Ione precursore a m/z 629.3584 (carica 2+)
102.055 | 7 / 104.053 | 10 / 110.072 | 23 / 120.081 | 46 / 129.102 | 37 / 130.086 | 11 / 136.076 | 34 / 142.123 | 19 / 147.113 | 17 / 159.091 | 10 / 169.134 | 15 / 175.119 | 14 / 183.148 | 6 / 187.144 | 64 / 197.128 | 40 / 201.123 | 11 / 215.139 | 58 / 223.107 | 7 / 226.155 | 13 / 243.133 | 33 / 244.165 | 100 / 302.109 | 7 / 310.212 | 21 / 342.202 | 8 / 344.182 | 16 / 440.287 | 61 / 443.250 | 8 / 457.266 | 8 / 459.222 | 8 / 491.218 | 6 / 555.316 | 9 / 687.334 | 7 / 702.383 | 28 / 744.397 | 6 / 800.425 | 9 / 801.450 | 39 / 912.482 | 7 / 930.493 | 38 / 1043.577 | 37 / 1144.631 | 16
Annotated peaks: [(244.17, "y2"), (187.14, "a2"), (440.29, "y4"), (215.14, "b2"), (120.08, "immonium F"), (197.13, "b2-H2O"), (801.45, "y7"), (930.49, "y8"), (1043.58, "y9"), (129.10, "y1-H2O"), (243.13, "internal LE"), (702.38, "y6"), (310.21, "b3-H2O"), (147.11, "y1"), (1144.63, "y10"), (344.18, "internal TLE"), (226.16, "y2-H2O"), (130.09, "y1-NH3"), (800.43, "b7-H2O"), (555.32, "y5"), (459.22, "internal VFDP"), (443.25, "internal TLEV"), (342.20, "internal LEV"), (457.27, "b4"), (102.06, "immonium E"), (912.48, "y8-H2O")]
Sequence: ITLEVFDPVPK 99%
Modifications: none; Mass error: +0.5 ppm; Explained intensity: 81%; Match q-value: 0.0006; Protein: CD48 antigen (Cd48, P18181); Location: 120-130; Observed mass: 1256.702 Da

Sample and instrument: organism=Mus musculus. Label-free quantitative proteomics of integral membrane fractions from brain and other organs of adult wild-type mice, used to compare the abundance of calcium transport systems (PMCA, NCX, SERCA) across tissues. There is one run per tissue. Experimental condition: genotype: wild type; material: spleen; extract: integral membrane fraction (carbonate-extracted); time: adult. The proteins were cleaved with trypsin.